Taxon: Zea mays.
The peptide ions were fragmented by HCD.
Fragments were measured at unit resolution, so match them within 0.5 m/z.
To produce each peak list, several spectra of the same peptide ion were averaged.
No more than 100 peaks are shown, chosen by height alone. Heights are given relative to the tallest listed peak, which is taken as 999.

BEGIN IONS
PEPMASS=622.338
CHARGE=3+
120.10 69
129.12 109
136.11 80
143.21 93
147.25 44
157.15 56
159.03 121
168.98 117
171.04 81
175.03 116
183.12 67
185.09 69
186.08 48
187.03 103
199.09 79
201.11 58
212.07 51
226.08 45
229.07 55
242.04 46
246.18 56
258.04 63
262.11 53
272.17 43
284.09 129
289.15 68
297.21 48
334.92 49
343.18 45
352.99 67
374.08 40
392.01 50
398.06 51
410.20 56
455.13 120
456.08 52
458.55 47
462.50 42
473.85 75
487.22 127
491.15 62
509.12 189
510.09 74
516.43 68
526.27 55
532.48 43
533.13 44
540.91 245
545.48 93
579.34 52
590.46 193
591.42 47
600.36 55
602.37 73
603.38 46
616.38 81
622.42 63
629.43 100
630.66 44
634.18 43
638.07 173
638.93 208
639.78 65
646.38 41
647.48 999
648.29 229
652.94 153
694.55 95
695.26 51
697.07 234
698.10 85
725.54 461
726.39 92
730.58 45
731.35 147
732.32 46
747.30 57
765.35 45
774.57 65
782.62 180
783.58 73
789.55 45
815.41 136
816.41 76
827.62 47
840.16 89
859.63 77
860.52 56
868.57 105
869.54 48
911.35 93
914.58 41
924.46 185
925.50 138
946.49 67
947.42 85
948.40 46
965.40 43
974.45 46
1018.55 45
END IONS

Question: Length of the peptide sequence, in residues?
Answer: Residues: 18.

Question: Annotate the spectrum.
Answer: 175.03 (y1), 246.18 (y2), 487.22 (y4), 600.36 (y5), 924.46 (y9), 540.91 (y10++), 590.46 (y11++), 647.48 (y12++), 697.07 (y13++), 725.54 (y14++), 782.62 (y15++), 840.16 (y16++), 868.57 (y17++), 187.03 (b2), 168.98 (b2-H2O), 284.09 (b3-H2O), 455.13 (b5-H2O), 159.03 (a2), 616.38 (p-H2O+++), 925.50 (y9 isotope)

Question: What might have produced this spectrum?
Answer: EGDNGVNVRPGGLIQLAR [almost certain]

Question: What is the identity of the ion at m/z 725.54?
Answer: m/z 725.54 = y14++; the last 14 residues (GVNVRPGGLIQLAR), charge 2+.